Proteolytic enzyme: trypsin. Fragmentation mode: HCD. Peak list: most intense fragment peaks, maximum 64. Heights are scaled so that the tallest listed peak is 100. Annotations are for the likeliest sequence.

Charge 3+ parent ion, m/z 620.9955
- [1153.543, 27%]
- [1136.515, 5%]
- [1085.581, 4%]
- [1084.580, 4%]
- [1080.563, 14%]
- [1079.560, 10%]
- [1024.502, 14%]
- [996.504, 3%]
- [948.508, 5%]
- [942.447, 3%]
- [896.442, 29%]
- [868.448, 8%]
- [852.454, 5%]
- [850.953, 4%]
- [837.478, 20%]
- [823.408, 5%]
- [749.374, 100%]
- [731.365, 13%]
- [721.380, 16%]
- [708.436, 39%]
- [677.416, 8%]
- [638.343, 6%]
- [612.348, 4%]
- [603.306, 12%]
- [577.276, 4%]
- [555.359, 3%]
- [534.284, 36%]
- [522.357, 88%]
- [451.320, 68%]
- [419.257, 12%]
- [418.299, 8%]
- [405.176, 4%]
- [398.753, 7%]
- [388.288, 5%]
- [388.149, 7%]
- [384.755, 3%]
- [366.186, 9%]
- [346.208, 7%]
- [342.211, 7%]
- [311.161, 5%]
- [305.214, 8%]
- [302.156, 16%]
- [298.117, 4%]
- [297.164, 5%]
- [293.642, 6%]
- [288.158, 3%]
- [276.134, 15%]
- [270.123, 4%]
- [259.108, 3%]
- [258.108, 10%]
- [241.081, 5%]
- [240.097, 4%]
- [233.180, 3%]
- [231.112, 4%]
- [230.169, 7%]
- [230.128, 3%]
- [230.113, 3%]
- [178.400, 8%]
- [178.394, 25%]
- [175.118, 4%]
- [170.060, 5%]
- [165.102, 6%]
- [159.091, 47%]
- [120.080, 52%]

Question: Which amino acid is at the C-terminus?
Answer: Lysine (K)

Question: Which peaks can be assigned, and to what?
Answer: b4 at 749.37, y2 at 522.36, y1 at 451.32, Imm-F at 120.08, Imm-W at 159.09, y3 at 708.44, b2 at 534.28, b5 at 896.44, b7 at 1153.54, y4 at 837.48, a4 at 721.38, internal-QF at 276.13, b6 at 1024.50, b4-H2O at 731.37, b1 at 419.26, b3-H2O at 603.31, internal-QE at 258.11, whole tag at 305.21, a5 at 868.45, y3-NH3++ at 346.21, y5-NH3 at 948.51, b7-NH3 at 1136.52, internal-FQE at 405.18, internal-QE-H2O at 240.10, a6 at 996.50, internal-QE-CO at 230.11

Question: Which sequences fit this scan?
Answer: (tmtpro)-NDSQFQEWAK(tmtpro)
ID confidence: very high, 99%